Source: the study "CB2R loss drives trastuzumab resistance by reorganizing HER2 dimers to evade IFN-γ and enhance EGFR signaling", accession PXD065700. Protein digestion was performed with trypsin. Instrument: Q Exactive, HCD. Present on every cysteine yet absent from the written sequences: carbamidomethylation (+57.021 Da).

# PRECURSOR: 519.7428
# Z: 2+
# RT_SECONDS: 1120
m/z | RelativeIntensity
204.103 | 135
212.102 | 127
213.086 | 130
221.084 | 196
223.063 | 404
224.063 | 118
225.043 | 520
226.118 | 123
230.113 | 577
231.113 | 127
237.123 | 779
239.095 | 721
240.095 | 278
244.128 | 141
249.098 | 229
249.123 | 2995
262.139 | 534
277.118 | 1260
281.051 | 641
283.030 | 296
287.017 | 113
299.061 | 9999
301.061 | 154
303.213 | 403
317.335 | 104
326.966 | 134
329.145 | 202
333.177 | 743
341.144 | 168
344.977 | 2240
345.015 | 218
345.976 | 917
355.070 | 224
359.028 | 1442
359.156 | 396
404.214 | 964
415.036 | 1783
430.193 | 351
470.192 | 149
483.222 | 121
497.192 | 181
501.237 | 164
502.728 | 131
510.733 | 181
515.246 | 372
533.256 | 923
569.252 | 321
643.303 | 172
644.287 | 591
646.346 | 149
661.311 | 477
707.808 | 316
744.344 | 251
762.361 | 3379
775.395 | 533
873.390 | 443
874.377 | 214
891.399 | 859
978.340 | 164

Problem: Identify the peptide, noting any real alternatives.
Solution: FETQEAADK
Estimated probability: 99%

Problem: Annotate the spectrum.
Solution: 244.128 = y2-H2O, 249.123 = a2, 262.139 = y2, 277.118 = b2, 329.145 = internal QEA, 333.177 = y3, 341.144 = internal ETQ-H2O, 359.156 = internal ETQ, 404.214 = y4, 430.193 = internal TQEA, 510.733 = p-H2O 2+, 515.246 = y5-H2O, 533.256 = y5, 643.303 = y6-H2O, 644.287 = y6-NH3, 661.311 = y6, 744.344 = y7-H2O, 762.361 = y7, 873.390 = y8-H2O, 874.377 = y8-NH3, 891.399 = y8